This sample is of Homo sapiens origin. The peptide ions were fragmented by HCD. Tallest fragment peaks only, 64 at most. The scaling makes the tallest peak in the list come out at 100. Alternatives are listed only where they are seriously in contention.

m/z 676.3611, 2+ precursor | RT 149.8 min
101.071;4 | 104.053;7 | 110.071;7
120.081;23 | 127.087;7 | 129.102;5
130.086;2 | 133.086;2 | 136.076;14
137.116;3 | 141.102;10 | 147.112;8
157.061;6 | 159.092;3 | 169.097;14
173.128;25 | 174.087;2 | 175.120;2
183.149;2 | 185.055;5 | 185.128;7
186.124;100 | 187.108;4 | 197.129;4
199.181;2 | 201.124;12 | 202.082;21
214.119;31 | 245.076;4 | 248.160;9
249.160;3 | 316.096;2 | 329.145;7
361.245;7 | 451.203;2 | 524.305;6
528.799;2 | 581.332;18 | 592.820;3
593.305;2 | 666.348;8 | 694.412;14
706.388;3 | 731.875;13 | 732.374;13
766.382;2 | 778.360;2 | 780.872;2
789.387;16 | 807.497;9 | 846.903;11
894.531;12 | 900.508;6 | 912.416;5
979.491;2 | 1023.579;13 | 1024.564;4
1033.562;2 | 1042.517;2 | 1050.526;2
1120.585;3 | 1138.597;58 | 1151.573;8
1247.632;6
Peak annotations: 147.11 -> y1, 248.16 -> y2, 361.25 -> y3, 524.31 -> y4, 581.33 -> y5, 694.41 -> y6, 807.50 -> y7, 894.53 -> y8, 1023.58 -> y9, 1138.60 -> y10, 214.12 -> b2, 329.15 -> b3, 129.10 -> y1-H2O, 130.09 -> y1-NH3, 1120.59 -> y10-H2O, 186.12 -> a2, 173.13 -> int. SL-CO, 201.12 -> int. SL, 245.08 -> int. DE, 136.08 -> imm. Y
Top hit: NVDESLLGYLTK
ID confidence: very high, 99%
Also possible: none
Molecular formula: C60H98N14O21; Precursor error: +3.4 ppm; Backbone bonds with an ion: 10 of 11; Observed mass: 1350.708 Da